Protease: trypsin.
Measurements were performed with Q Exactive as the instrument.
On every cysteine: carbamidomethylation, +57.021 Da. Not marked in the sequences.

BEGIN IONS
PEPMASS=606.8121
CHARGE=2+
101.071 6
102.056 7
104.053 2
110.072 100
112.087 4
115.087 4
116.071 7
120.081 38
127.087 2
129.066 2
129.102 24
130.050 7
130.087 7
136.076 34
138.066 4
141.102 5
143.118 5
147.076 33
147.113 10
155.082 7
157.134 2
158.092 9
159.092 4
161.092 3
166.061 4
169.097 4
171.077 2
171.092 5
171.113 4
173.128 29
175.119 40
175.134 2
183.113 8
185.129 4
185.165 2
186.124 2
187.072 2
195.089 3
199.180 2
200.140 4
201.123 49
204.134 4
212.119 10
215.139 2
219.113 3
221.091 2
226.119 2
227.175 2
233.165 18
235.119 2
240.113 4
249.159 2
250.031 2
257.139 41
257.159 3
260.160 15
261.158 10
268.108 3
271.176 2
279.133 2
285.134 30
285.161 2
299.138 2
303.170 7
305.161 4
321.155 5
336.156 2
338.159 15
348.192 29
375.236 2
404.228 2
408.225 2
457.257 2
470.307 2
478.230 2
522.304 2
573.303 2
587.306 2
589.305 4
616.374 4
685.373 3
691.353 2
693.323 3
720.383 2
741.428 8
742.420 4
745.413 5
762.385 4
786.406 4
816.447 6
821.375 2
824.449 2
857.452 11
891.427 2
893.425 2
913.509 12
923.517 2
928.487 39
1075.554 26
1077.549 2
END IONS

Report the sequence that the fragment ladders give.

The precursor, m/z 606.8121 with charge state 2+, has neutral mass 1211.610 Da.

y ions read from the C-terminal end; the starting point is water plus a proton (19.018):
y1 175.119: +156.101 = R
y? 522.304: +347.185 = residues left unassigned
y? 685.373: +163.069 = Y
y? 786.406: +101.033 = T
y? 857.452: +71.046 = A
y? 928.487: +71.035 = A
y? 1075.554: +147.067 = F
From the last y ion to the intact peptide (MH+): 137.06 = H

What the steps support is HFAATY<347.185>R; they leave the rest open.

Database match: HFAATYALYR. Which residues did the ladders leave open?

- ALY: calculated 347.185, observed 347.185
Total: 1211.609 Da calculated, 1211.610 Da from the precursor.

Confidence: 0.99
Matched peaks: 110.072 -> imm. H, 112.087 -> imm. R-NH3, 120.081 -> imm. F, 136.076 -> imm. Y, 157.134 -> int AL-CO, 158.092 -> y1-NH3, 175.119 -> y1, 185.129 -> int AL, 219.113 -> int FA, 257.139 -> a2, 285.134 -> b2, 321.155 -> y2-NH3, 336.156 -> int ATY, 338.159 -> b3-H2O, 348.192 -> int YAL, 522.304 -> y4, 685.373 -> y5, 786.406 -> y6, 857.452 -> y7, 928.487 -> y8, 1075.554 -> y9